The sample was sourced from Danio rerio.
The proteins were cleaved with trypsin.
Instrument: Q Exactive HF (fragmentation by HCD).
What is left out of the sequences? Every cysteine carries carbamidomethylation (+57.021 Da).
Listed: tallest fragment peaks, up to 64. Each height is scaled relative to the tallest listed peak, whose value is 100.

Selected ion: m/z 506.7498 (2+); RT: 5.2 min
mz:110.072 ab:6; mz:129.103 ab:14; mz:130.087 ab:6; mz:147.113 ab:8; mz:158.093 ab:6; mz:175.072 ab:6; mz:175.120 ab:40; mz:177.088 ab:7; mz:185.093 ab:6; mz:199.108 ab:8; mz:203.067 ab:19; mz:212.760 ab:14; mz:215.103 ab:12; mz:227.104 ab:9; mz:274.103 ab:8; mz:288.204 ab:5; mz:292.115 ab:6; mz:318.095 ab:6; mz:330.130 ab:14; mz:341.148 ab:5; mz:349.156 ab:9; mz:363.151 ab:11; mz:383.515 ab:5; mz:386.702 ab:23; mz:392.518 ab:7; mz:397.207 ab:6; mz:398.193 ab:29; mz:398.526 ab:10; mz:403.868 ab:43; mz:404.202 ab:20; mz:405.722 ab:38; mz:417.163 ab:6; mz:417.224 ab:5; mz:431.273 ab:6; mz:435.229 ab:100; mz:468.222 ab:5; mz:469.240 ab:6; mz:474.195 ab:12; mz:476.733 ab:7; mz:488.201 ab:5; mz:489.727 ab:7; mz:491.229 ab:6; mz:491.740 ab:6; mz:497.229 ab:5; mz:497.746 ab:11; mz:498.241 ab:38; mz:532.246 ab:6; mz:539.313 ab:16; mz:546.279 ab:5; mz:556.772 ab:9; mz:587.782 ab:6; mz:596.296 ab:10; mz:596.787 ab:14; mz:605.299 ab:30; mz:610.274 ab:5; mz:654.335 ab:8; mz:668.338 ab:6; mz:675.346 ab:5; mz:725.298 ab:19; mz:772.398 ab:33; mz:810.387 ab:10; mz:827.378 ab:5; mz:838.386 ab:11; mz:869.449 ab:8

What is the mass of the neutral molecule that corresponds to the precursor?
Result 1011.485 Da; calc: (m/z − 1.00728) × 2.

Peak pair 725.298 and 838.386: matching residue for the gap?
Between the peaks lies a gap of 113.088, matching leucine or isoleucine (L/I), for which the residue mass is 113.084.

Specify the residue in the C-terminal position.
R, arginine.

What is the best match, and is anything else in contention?
SDRDNHIR
ID confidence: confident

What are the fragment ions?
  175.120 y1+
  288.204 y2+
  539.313 y4+
  654.335 y5+
  405.722 y6++
  203.067 b2+
  474.195 b4+
  725.298 b6+
  363.151 b6++
  838.386 b7+
  158.093 y1-NH3+
  397.207 y6-NH3++
  175.072 a2+
  810.387 a7+
  497.746 prec-H2O++
  498.241 prec-NH3++
  110.072 Imm-H

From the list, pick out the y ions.
y1, y2, y4, y5 and y6.

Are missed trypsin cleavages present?
The chain stayed uncut after R3, which makes 1.